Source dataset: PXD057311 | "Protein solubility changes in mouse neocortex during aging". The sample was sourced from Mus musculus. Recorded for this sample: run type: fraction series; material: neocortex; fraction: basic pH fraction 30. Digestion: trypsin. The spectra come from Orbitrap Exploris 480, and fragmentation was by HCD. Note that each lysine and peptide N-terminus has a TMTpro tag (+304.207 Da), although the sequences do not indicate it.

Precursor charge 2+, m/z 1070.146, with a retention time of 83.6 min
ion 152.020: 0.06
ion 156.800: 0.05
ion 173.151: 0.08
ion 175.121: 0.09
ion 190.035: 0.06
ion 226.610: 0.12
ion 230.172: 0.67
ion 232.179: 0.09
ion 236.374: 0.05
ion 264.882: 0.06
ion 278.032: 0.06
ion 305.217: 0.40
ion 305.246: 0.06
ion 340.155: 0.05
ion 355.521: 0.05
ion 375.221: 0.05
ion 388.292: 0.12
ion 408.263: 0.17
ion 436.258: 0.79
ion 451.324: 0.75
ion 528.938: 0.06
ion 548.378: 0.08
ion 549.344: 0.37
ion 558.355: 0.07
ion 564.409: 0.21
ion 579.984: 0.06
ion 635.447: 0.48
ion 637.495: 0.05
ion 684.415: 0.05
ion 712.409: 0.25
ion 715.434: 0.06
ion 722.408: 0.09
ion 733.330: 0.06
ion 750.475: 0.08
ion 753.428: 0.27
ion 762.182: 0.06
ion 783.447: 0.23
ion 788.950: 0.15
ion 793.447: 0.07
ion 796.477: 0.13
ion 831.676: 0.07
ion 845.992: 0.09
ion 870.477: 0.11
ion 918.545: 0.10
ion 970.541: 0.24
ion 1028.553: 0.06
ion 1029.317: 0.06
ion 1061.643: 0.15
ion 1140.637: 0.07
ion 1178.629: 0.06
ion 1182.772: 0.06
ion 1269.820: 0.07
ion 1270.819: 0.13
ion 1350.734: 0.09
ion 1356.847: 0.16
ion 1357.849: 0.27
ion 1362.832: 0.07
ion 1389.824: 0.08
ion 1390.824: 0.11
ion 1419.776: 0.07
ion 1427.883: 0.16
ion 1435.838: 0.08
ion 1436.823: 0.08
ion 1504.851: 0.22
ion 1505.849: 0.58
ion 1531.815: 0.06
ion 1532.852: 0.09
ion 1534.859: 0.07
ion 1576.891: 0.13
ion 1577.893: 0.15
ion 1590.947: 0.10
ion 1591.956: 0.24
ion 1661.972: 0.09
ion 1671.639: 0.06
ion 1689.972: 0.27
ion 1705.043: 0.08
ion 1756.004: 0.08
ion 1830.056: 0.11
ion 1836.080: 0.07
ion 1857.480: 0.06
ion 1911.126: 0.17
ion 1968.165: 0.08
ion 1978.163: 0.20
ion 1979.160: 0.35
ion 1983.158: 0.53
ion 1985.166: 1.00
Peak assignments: tag ion at 305.217, a1 at 408.263, b1 at 436.258, y1 at 451.324, b2 at 549.344, y2 at 564.409, y3 at 635.447, a3 at 684.415, b3 at 712.409, internal SSKD at 722.408, y4 at 750.475, b4 at 783.447, b5 at 870.477, parent-NH3²⁺ at 1061.643, y5 at 1182.772, y6 at 1269.820, y7 at 1356.847, y7 M+1 at 1357.849, b7 at 1389.824, b7 M+1 at 1390.824, y8 at 1427.883, b8 at 1504.851, y9 at 1590.947
Interpretation: MIYASSKDAIK
ID confidence: 99%
Next best: none
Molecular formula: C78[13C]21H166N16[15N]6O26S | Explained intensity: 38% | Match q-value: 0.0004 | Measured neutral mass: 2138.277 Da